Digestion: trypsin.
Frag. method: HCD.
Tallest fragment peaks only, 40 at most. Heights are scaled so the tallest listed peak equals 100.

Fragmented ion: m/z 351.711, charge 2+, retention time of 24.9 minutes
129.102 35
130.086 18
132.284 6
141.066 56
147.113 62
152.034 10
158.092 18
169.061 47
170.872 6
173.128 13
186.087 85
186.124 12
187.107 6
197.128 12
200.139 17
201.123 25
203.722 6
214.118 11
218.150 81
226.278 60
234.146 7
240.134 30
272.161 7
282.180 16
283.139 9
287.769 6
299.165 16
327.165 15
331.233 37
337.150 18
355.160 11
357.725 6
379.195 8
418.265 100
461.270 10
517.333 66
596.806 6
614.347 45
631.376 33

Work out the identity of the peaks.
147.113 is y1 +K; 218.150 is y2 +A; 331.233 is y3 +L; 418.265 is y4 +S; 517.333 is y5 +V; 631.376 is y6 +N; 186.087 is b2 +AN; 129.102 is y1-H2O; 130.086 is y1-NH3; 200.139 is y2-H2O; 201.123 is y2-NH3; 614.347 is y6-NH3; 169.061 is b2-NH3; 355.160 is b4-NH3; 158.092 is a2; 186.124 is internal NV-CO; 187.107 is internal VS; 214.118 is internal NV; 272.161 is internal SLA

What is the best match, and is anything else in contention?
1. ANVSLAK 99%

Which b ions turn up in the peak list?
b2.

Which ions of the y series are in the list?
y1, y2, y3, y4, y5 and y6.

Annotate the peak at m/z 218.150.
m/z 218.150 is y2: the last 2 residues (AK), charge 1+.